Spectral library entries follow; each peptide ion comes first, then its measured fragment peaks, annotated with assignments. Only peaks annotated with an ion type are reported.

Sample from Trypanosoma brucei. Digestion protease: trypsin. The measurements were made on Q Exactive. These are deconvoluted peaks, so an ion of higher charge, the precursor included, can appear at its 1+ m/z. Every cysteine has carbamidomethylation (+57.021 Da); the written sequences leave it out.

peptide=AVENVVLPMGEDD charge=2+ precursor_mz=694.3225
134.045	12	y1
143.118	10	a2
153.102	10	b2-18
171.113	12	b2
187.072	10	internal GE
201.106	15	internal PM-28
214.119	9	internal NV
229.100	15	internal PM
244.093	13	internal EN
249.072	37	y2
286.122	10	internal PMG
302.099	8	internal GED
343.161	29	internal VEN
414.197	15	b4
415.165	25	internal PMGE
442.232	10	internal VENV
485.273	12	a5
496.239	18	b5-17
513.268	37	b5
530.189	26	internal PMGED
566.176	9	y5
612.335	13	b6
645.215	9	y6-18
663.230	100	y6
776.313	40	y7
Match confidence: firm

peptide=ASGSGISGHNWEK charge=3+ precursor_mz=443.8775
102.055	20	imm E
110.072	25	imm H
129.103	80	y1-18
130.087	36	y1-17
131.082	39	a2
141.066	14	b2-18
145.061	16	internal SG
147.113	51	y1
159.076	28	b2
258.145	11	y2-18
396.163	10	internal SGHN
576.276	25	y4
713.336	10	y5
770.358	23	y6
839.377	12	y7-18
857.390	100	y7
1027.498	33	y9
1114.528	13	y10
1171.547	14	y11
Match confidence: firm

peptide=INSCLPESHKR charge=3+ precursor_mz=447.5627
102.055	7	imm E
110.072	7	imm H
133.043	5	imm C(cam)
175.119	20	y1
211.108	5	b2-17
228.134	8	b2
303.214	6	y2
362.113	7	internal NSC
753.401	100	y6
866.487	15	y7
1227.591	8	y10
Match confidence: firm